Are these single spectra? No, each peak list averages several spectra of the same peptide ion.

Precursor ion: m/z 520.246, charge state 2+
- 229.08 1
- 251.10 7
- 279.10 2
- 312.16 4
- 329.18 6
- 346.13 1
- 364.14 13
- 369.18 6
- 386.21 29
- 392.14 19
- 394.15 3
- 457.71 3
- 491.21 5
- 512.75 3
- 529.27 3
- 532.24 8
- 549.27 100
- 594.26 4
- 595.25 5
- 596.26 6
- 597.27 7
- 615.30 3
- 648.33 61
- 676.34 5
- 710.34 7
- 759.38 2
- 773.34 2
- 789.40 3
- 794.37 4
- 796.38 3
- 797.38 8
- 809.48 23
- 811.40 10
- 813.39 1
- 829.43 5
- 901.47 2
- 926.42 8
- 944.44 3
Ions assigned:
  229.08 b2+
  251.10 int(DY-CO)
  279.10 int(DY)
  312.16 y3-NH3+
  329.18 y3+
  364.14 a3+
  369.18 y4-NH3+
  386.21 y4+
  392.14 b3+
  491.21 b4+
  532.24 y5-NH3+
  549.27 y5+
  648.33 y6+
  794.37 y7-NH3+
  811.40 y7+
  926.42 y8+
Candidates, best first:
#1 (ac)-ADYVYGPGR (0.99)
Molecular formula: C47H66N12O15; Theoretical neutral mass: 1038.4771 Da; Share of listed intensity explained: 74%; Bonds covered: 6 of 8; Order not fixed by the main ion series: P7-R9

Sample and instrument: The material is from Zea mays. Acquired with CID fragmentation.